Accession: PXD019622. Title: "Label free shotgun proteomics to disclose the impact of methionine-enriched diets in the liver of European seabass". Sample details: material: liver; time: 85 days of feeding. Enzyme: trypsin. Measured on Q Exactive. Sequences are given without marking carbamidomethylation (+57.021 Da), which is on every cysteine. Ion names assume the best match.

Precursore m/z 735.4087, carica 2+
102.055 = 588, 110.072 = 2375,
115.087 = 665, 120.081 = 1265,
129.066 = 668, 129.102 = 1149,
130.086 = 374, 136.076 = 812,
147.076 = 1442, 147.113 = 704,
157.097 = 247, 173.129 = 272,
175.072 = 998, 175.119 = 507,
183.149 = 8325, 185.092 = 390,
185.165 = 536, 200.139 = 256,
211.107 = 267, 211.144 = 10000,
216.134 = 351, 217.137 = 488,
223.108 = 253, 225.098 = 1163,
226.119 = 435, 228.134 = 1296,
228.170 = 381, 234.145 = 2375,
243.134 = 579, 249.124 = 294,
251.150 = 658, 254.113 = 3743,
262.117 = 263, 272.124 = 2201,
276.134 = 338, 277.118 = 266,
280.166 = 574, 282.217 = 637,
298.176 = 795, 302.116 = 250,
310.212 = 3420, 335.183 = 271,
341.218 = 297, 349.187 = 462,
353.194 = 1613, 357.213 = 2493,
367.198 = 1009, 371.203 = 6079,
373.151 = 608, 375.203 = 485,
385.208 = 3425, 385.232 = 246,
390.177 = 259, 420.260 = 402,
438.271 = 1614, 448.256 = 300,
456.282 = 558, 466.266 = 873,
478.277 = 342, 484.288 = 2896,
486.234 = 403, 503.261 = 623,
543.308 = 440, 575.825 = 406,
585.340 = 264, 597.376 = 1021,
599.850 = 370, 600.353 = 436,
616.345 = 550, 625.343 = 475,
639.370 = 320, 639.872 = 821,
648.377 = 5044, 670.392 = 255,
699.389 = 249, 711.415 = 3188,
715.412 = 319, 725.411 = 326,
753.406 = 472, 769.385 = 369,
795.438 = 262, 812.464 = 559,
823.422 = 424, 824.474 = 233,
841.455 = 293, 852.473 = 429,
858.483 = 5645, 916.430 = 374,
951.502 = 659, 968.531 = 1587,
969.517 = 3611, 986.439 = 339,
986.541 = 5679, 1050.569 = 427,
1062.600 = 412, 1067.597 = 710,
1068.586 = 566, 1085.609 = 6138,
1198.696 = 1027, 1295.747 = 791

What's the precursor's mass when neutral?
With 1.00728 as the proton mass, (m/z − 1.00728) × 2 = 1468.803 Da.

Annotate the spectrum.
| m/z | ion |
|---|---|
| 147.113 | y1 +K |
| 234.145 | y2 +S |
| 371.203 | y3 +H |
| 484.288 | y4 +L |
| 597.376 | y5 +L |
| 711.415 | y6 +N |
| 858.483 | y7 +F |
| 1085.609 | y9 +VQ |
| 543.308 | y9 2+ |
| 1198.696 | y10 +L |
| 599.850 | y10 2+ |
| 1295.747 | y11 +P |
| 648.377 | y11 2+ |
| 175.072 | b2 +SS |
| 272.124 | b3 +P |
| 385.208 | b4 +L |
| 129.102 | y1-H2O |
| 130.086 | y1-NH3 |
| 216.134 | y2-H2O |
| 353.194 | y3-H2O |
| 841.455 | y7-NH3 |
| 1067.597 | y9-H2O |
| 1068.586 | y9-NH3 |
| 639.370 | y11-H2O 2+ |
| 254.113 | b3-H2O |
| 367.198 | b4-H2O |
| 466.266 | b5-H2O |
| 147.076 | a2 |
| 357.213 | a4 |
| 157.097 | SP-CO internal |
| 183.149 | PL-CO internal |
| 185.092 | SP internal |
| 200.139 | VQ-CO internal |
| 211.144 | PL internal |
| 225.098 | HS internal |
| 228.134 | VQ internal |
| 251.150 | LH internal |
| 262.117 | FN internal |
| 276.134 | QF internal |
| 280.166 | SPL-H2O internal |
| 298.176 | SPL internal |
| 310.212 | PLV internal |
| 341.218 | LVQ internal |
| 375.203 | VQF internal |
| 390.177 | QFN internal |
| 438.271 | PLVQ internal |
| 478.277 | NLLH internal |
| 503.261 | QFNL internal |
| 585.340 | PLVQF internal |
| 110.072 | imm H |
| 120.081 | imm F |
| 600.353 | y10 2+ 13C |

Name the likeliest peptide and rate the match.
SSPLVQFNLLHSK
Match probability: 0.99

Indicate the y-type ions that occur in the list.
y1, y2, y3, y4, y5, y6, y7, y9, y10 and y11.

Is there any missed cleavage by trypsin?
Missed cleavages: none.

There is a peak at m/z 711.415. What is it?
At m/z 711.415 the ion is y6, which denotes the last 6 residues (NLLHSK), charge 1+.

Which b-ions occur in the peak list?
b2, b3 and b4.